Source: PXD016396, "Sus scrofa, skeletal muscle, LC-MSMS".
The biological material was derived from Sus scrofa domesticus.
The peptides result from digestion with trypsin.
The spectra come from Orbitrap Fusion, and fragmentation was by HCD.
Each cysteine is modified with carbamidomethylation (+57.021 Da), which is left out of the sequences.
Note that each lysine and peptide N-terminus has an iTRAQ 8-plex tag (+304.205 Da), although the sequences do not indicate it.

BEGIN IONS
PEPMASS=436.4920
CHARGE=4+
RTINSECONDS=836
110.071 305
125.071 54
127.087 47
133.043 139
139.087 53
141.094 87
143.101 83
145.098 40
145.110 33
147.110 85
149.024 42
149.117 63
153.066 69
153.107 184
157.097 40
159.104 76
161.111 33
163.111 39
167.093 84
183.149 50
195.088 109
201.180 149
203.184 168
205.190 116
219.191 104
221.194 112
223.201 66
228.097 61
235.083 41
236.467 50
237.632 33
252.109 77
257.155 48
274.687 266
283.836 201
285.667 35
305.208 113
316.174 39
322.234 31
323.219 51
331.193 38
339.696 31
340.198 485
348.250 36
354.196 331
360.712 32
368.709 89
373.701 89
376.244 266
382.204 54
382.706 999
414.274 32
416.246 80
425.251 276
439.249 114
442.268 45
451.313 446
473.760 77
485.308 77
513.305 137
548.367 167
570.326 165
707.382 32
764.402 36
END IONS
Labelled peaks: 451.313 y1 +K, 548.367 y2 +P, 274.687 y2^2, 376.244 b1 +A, 513.305 b2 +H, 257.155 b2^2, 570.326 b3 +G, 285.667 b3^2, 707.382 b4 +H, 354.196 b4^2, 236.467 b4^3, 764.402 b5 +G, 382.706 b5^2, 439.249 b6^2 +I, 373.701 b5-H2O^2, 348.250 a1, 485.308 a2, 167.093 HG-CO internal, 195.088 HG internal, 252.109 GHG internal, 110.071 immonium H, 133.043 immonium C(cam), 305.208 intact tag
Possible peptides:
#1 AHGHGICTGPK (75%)
#2 AHGHGLCTGPK (25%)
Mass alone cannot separate the I and L versions.
Neutral mass: 1741.939 Da